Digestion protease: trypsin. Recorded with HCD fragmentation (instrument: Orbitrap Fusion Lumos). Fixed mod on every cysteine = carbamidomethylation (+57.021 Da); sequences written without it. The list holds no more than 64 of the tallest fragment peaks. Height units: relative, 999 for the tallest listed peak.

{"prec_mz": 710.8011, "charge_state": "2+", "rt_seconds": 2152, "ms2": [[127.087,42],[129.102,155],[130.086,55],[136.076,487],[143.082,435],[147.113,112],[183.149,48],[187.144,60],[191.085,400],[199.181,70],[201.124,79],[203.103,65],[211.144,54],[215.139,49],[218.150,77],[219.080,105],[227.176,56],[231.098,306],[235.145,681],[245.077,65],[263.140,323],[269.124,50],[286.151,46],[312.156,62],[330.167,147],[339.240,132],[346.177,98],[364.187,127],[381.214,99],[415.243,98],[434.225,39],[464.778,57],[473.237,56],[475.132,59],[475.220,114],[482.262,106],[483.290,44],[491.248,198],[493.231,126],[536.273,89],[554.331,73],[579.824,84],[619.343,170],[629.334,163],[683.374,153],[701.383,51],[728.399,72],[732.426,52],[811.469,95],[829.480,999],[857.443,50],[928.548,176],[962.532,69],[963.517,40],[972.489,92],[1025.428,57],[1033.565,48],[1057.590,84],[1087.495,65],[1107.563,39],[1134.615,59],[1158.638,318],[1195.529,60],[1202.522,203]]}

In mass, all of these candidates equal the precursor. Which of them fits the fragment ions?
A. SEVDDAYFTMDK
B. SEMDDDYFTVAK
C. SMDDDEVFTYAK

Best fit: C
Matched ions (b and y): 1 for A, 3 for B and 10 for C.

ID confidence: 99%
Ion assignments:
129.102  y_1-H2O
130.086  y_1-NH3
136.076  immonium Y
147.113  y_1
191.085  a_2
201.124  y_2-NH3
218.150  y_2
219.080  b_2
364.187  y_3-NH3
381.214  y_3
475.132  int. DDDE
482.262  y_4
629.334  y_5
728.399  y_6
857.443  y_7
1087.495  y_9
1202.522  y_10